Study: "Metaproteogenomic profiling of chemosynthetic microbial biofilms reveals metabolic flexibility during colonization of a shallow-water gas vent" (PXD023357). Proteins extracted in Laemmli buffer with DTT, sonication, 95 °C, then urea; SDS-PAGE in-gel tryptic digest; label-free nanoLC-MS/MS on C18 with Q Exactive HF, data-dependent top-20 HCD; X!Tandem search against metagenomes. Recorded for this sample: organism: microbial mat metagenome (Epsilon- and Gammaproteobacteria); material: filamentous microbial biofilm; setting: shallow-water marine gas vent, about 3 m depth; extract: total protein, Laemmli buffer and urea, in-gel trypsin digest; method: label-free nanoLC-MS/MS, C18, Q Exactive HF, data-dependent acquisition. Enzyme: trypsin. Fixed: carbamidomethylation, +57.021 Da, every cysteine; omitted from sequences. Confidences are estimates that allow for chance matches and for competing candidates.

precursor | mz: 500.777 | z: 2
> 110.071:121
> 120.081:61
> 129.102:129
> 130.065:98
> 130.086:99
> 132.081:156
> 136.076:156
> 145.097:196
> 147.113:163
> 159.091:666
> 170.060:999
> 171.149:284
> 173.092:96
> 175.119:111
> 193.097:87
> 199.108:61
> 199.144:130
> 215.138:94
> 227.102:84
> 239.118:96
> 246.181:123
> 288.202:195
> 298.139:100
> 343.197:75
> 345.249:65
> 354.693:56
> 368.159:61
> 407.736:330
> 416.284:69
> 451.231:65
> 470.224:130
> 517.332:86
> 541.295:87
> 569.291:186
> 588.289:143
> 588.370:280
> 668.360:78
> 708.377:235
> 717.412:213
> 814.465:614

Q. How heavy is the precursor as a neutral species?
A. The m/z less the proton mass (1.00728), all multiplied by 2, is 999.539 Da.

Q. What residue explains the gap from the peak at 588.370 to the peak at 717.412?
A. The gap comes to 129.042. The residue that fits is glutamate (E), residue mass 129.043.

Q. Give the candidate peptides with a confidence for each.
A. WPEATAVVK
Confidence: very high, 99%

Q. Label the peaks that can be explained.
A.
129.102: y1-H2O
130.086: y1-NH3
147.113: y1
159.091: imm W
246.181: y2
298.139: internal-PEA
343.197: internal-ATAV
345.249: y3
407.736: y8²⁺
416.284: y4
470.224: internal-PEATA
517.332: y5
569.291: internal-PEATAV
588.370: y6
717.412: y7
814.465: y8